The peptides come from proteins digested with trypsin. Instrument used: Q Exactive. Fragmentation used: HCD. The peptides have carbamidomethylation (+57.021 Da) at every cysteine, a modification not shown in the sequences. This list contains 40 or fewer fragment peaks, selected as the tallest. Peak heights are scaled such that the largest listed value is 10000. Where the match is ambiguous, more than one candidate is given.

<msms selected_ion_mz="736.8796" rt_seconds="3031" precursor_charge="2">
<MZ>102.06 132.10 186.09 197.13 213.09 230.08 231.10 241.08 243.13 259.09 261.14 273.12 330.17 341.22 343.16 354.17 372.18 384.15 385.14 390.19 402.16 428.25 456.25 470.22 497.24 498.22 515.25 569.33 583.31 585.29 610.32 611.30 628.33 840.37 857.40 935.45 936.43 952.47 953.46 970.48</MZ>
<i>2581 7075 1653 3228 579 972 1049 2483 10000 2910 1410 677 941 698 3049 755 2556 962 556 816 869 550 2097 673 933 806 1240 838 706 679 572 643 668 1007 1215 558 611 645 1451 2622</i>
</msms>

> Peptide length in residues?
13 amino acid residues.

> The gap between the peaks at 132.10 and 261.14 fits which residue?
It works out to 129.04, which fits glutamate (E) (residue mass 129.04).

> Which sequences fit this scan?
ANSELLDNLIEEI - 0.98

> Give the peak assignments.
- immonium E, 102.06
- y1, 132.10
- b2, 186.09
- internal DN, 230.08
- internal EE-CO, 231.10
- internal EE-H2O, 241.08
- y2-H2O, 243.13
- internal EE, 259.09
- y2, 261.14
- b3, 273.12
- internal SEL, 330.17
- internal NLI, 341.22
- internal LDN, 343.16
- y3-H2O, 372.18
- b4-H2O, 384.15
- b4-NH3, 385.14
- y3, 390.19
- b4, 402.16
- internal LLDN, 456.25
- b5-H2O, 497.24
- b5-NH3, 498.22
- b5, 515.25
- b6-H2O, 610.32
- b6-NH3, 611.30
- b6, 628.33
- b8-NH3, 840.37
- b8, 857.40
- b9-H2O, 952.47
- b9-NH3, 953.46
- b9, 970.48